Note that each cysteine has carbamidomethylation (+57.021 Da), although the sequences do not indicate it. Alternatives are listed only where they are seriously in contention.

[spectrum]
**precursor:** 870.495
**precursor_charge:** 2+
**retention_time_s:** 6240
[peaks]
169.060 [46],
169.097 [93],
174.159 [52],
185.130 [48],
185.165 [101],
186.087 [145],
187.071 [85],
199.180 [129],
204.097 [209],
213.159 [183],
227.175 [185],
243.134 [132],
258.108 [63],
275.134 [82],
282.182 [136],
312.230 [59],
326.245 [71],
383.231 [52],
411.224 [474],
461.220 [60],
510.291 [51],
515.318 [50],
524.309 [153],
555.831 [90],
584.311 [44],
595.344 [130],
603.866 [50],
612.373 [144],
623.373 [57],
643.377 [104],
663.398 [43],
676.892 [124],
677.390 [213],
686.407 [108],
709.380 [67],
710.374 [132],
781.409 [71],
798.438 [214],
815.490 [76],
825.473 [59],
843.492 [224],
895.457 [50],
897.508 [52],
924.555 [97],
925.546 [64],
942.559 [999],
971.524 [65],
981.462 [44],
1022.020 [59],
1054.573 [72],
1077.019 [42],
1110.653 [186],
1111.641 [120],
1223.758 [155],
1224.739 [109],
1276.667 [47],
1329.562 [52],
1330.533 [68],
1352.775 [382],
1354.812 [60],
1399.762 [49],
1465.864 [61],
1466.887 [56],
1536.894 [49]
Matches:
1. KISSVQSIVPALEIANA [0.99]
Modifications: none
Monoisotopic mass: 1738.9829 Da
Bonds covered: 9 of 16
Neutral mass: 1738.975 Da
Cleavage: one end was not made by the enzyme
Residues whose order the peaks leave open: K1-V5, S7-I8, P10-A11, N16-A17
Peak assignments: 204.097 [y2 +NA]; 275.134 [y3 +A]; 798.438 [y8]; 897.508 [y9 +V]; 515.318 [b5]; 643.377 [b6 +Q]; 843.492 [b8 +SI]; 942.559 [b9 +V]; 1110.653 [b11 +PA]; 555.831 [b11++]; 612.373 [b12++ +L]; 1352.775 [b13 +E]; 676.892 [b13++]; 1465.864 [b14 +I]; 1536.894 [b15 +A]; 186.087 [y2-H2O]; 187.071 [y2-NH3]; 258.108 [y3-NH3]; 781.409 [y8-NH3]; 825.473 [b8-H2O]; 924.555 [b9-H2O]; 925.546 [b9-NH3]; 603.866 [b12-NH3++]; 169.097 [PA internal]; 185.130 [AL internal]; 185.165 [IV-CO internal]; 213.159 [IV internal]; 243.134 [LE internal]; 282.182 [PAL internal]; 411.224 [PALE internal]; 524.309 [PALEI internal]; 595.344 [PALEIA internal]

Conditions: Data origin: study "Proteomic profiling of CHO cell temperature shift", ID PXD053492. The sample was obtained from Cricetulus griseus. The sample: strain: CHO-K1 (monoclonal antibody producing); material: cells; medium: SFM-II; treatment: temperature shift to 31 °C. The digestion used trypsin. The measurements used Orbitrap Eclipse as the mass spectrometer and HCD for fragmentation.